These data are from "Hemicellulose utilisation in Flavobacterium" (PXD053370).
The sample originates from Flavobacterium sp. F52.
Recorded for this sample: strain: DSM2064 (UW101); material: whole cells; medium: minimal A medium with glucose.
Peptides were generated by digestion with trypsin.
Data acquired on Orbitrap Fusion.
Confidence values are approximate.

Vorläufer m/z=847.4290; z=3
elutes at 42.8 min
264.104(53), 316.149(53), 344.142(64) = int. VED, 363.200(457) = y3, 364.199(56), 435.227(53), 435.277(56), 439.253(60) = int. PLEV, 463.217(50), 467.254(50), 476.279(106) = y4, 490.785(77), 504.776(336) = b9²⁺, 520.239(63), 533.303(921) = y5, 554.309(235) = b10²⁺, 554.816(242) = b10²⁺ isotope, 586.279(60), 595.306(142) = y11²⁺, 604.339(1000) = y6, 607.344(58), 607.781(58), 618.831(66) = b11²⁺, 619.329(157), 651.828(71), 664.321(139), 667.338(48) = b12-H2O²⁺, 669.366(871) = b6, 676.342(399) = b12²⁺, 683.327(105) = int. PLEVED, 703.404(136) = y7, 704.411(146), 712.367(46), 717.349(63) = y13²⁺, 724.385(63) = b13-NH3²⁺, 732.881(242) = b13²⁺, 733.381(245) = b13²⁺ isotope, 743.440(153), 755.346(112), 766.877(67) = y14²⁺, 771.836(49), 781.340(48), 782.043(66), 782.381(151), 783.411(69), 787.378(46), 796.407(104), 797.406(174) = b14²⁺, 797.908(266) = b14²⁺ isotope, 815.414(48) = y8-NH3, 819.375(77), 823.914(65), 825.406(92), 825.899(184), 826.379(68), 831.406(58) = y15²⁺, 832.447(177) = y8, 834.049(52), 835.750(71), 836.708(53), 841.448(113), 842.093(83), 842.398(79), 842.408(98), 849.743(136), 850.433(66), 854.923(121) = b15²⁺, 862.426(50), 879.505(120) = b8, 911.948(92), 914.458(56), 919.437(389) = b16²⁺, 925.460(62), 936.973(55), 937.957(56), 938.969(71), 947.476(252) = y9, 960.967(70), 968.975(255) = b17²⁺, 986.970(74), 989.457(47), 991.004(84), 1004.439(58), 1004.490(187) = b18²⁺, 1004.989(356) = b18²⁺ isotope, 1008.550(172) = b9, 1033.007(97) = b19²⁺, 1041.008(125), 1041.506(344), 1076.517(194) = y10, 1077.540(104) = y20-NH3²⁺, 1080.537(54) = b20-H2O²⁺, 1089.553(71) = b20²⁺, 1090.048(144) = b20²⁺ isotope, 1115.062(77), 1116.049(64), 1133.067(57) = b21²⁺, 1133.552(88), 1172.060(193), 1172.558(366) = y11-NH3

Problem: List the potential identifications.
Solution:
1. NVRGELPLEVEDLEDEVAGLSTR	0.99

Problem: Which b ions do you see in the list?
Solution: b6, b8, b9, b10, b11, b12, b13, b14, b15, b16, b17, b18, b19, b20 and b21.

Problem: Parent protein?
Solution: Zn-ribbon protein (NU08_4224, A0A444VSX8, Flavobacterium anhuiense), residues 31 to 53; the same sequence is also encoded elsewhere (other genes: 1).